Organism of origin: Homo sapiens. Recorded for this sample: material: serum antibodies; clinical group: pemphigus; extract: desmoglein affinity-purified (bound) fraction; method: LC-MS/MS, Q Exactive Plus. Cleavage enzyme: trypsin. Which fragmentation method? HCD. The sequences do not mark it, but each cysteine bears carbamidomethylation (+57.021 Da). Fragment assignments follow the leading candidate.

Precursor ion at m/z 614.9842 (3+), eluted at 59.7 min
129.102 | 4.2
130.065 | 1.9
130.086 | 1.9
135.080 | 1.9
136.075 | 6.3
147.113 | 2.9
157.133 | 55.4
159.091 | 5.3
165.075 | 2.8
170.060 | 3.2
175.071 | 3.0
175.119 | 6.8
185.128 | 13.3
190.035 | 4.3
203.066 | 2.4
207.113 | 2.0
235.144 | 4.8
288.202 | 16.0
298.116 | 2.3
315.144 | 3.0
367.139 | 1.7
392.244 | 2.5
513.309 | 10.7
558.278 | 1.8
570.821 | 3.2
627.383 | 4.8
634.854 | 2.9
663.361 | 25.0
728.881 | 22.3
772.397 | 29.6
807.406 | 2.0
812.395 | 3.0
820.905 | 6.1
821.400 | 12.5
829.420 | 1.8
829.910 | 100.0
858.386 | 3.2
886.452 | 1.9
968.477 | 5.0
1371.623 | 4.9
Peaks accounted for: y14^2 (829.91), a2 (157.13), y13^2 (772.40), y11^2 (663.36), y12^2 (728.88), y2 (288.20), b2 (185.13), y14-NH3^2 (821.40), y8^2 (513.31), y1 (175.12), y14-H2O^2 (820.91), y5 (627.38), y9^2 (570.82), int(N[+0.9840]S-CO) (175.07), y10^2 (634.85), y6^2 (392.24), int(N[+0.9840]S) (203.07), y15^2 (886.45)
Peptide: ALN[+0.9840]SMGQDLERPLELR, probability 0.99
PTMs: deamidation on N3; Formula: C77H131N23O27S; Monoisotopic mass: 1841.9305 Da; From protein: Desmoglein-1 (DSG1, Q02413); Residues: 129-144; Organism: Homo sapiens; Precursor neutral mass: 1841.931 Da; Order not shown by the fragments: L9-E10, P12-E14